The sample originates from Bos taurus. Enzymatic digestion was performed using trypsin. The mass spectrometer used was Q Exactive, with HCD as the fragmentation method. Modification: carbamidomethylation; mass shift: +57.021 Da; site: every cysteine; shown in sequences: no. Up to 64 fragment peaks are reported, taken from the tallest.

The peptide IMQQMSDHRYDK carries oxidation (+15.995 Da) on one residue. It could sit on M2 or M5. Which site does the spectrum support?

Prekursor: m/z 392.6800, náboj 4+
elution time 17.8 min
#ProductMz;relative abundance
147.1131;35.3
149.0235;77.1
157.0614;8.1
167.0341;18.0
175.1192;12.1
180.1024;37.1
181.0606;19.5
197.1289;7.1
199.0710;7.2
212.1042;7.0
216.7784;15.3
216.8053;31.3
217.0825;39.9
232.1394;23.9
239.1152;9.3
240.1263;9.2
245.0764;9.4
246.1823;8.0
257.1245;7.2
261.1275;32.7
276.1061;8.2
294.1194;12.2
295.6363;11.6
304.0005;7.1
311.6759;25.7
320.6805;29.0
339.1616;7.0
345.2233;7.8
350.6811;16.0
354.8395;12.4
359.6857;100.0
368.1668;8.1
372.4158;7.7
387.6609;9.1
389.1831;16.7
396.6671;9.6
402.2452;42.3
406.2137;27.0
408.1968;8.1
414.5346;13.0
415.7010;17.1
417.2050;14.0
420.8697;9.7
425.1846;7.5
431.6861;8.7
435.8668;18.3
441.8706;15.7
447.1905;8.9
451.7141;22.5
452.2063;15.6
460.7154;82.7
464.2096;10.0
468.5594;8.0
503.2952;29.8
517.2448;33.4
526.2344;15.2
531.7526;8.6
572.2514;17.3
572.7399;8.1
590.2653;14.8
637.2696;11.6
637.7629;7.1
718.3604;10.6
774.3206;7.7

Fits M2, not M5: b_2 at 261.1275, b_3 at 389.1831 and b_4 at 517.2448. M2 is the site: IM[+15.9949]QQMSDHRYDK.

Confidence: very high
Assigned peaks: 147.11 y_1, 197.13 b_2-CH4SO, 240.13 y_5³⁺, 261.13 b_2, 295.64 y_9⁴⁺, 350.68 y_5-H2O²⁺, 359.69 y_5²⁺, 389.18 b_3, 408.20 y_6-H2O²⁺, 451.71 y_7-H2O²⁺, 452.21 y_7-NH3²⁺, 460.72 y_7²⁺, 517.24 b_4, 526.23 y_8²⁺, 572.25 b_9²⁺, 590.27 y_9²⁺, 718.36 y_5